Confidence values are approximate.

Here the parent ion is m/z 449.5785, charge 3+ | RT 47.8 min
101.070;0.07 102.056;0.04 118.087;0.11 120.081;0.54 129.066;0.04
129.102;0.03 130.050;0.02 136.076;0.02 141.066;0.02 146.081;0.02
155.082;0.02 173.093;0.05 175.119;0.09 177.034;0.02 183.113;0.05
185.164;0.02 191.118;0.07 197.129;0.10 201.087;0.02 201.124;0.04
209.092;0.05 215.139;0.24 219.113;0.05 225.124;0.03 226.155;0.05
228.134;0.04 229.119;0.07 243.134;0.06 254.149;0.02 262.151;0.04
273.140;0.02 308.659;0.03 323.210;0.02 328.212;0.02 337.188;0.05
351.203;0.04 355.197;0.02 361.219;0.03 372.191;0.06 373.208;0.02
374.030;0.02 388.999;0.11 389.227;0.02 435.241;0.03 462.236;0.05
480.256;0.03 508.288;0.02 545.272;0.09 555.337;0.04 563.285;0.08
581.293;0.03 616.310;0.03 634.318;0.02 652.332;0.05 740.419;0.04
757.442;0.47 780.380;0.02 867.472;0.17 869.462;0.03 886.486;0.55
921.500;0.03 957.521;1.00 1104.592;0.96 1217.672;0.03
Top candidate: ELFAEGQGRALR
Confidence: secure, 99%
Elemental formula: C58H95N19O18 | Calculated mass: 1345.7102 Da | Mass error: +2.5 ppm | Explained intensity: 71% | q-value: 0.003 | Source protein: Piezo-type mechanosensitive ion channel component 1 (PIEZO1, Q92508) | Organism: Homo sapiens | Order not shown by the fragments: G6-L11
Annotated peaks: 175.119 (y_1), 757.442 (y_7), 886.486 (y_8), 957.521 (y_9), 1104.592 (y_10), 1217.672 (y_11), 243.134 (b_2), 555.337 (y_5-NH3), 740.419 (y_7-NH3), 869.462 (y_8-NH3), 225.124 (b_2-H2O), 372.191 (b_3-H2O), 102.056 (a_1), 215.139 (a_2), 173.093 (int(AE-CO)), 191.118 (int(FA-CO)), 201.087 (int(AE)), 219.113 (int(FA)), 101.070 (Q immonium), 120.081 (F immonium)

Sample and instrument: The sample under study is from Homo sapiens. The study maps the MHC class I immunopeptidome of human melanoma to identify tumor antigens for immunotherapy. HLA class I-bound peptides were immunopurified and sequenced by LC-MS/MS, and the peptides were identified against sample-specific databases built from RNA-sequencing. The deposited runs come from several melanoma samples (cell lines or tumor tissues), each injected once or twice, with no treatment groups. The sample: extract: MHC class I immunoprecipitated peptides. The experiment did not involve protease digestion of the sample. The mass spectrometer used for acquisition was orbitrap.